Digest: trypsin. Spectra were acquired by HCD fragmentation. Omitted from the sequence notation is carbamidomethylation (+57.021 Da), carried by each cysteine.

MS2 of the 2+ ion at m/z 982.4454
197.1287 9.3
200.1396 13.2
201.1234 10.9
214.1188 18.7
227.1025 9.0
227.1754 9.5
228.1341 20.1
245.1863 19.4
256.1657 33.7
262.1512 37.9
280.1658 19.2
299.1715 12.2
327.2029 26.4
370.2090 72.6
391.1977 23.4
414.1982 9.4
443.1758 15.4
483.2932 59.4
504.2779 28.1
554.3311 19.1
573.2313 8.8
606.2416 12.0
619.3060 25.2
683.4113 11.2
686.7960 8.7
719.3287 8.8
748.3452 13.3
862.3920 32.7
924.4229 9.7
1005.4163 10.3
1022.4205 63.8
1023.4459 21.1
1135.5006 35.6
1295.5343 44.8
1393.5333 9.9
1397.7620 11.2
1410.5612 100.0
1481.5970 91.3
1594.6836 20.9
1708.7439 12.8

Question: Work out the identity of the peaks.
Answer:
| m/z | ion |
|---|---|
| 1410.5612 | y11 |
| 1481.5970 | y12 |
| 370.2090 | b3 |
| 1022.4205 | y8 |
| 483.2932 | b4 |
| 1295.5343 | y10 |
| 262.1512 | y2 |
| 1135.5006 | y9 |
| 256.1657 | b2 |
| 862.3920 | y7 |
| 504.2779 | y4 |
| 327.2029 | int. VNL |
| 619.3060 | y5 |
| 391.1977 | y3 |
| 1594.6836 | y13 |
| 228.1341 | int. NL |
| 554.3311 | b5 |
| 214.1188 | int. VN |
| 748.3452 | y6 |
| 200.1396 | int. NL-CO |
| 299.1715 | int. NLA |
| 1393.5333 | y11-NH3 |
| 414.1982 | int. NLAD |

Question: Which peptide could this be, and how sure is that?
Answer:
#1 (carb)-LVNLADCLCNEDLESR (high, 99%)

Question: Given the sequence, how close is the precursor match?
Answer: The error is -0.7 ppm, given a calculated m/z of 982.4460.

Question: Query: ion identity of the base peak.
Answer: The peak at m/z 1410.5612 is y11: the last 11 residues (DCLCNEDLESR), charge 1+.

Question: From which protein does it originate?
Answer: E3 ubiquitin-protein ligase listerin (LTN1, O94822), residues 745 to 760.